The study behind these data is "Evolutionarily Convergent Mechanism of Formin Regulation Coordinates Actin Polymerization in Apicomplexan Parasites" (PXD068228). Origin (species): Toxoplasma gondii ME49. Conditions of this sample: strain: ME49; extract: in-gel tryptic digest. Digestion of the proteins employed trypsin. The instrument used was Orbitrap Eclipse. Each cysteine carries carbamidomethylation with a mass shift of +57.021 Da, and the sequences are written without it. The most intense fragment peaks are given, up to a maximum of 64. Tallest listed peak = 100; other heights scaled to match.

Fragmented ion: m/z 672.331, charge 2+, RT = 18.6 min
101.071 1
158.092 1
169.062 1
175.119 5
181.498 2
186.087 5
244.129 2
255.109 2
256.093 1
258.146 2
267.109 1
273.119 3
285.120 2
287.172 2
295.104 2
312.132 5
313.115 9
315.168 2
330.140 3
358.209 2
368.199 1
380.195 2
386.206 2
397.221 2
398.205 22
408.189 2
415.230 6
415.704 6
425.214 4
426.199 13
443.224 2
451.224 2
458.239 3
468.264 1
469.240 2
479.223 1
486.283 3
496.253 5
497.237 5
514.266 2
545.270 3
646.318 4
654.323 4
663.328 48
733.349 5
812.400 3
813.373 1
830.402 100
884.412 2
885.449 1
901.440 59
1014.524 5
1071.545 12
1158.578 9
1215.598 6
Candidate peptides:
1) QGSGIAPSTSGPER - 99%
Modified residues: none
Monoisotopic mass: 1342.6477 Da
Explained intensity: 86%
Cleavages seen: 11 of 13
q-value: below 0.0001
Protein match: Transmembrane protein (TGME49_311210, S8EUS1)
Taxon: Toxoplasma gondii
Peak annotations: a1 101.071, a2 158.092, b2-NH3 169.062, y1 175.119, b2 186.087, b3-H2O 255.109, b3-NH3 256.093, internal SGI 258.146, b3 273.119, b4-H2O 312.132, b4-NH3 313.115, internal GSGI 315.168, b4 330.140, a5 415.230, y8²⁺ 415.704, b5-H2O 425.214, b5-NH3 426.199, b5 443.224, y9²⁺ 451.224, y4 458.239, b6-H2O 496.253, b6-NH3 497.237, b6 514.266, y5 545.270, y6 646.318, precursor-H2O²⁺ 663.328, y7 733.349, y8-H2O 812.400, y8-NH3 813.373, y8 830.402, y9-NH3 884.412, y9 901.440, y10 1014.524, y11 1071.545, y12 1158.578, y13 1215.598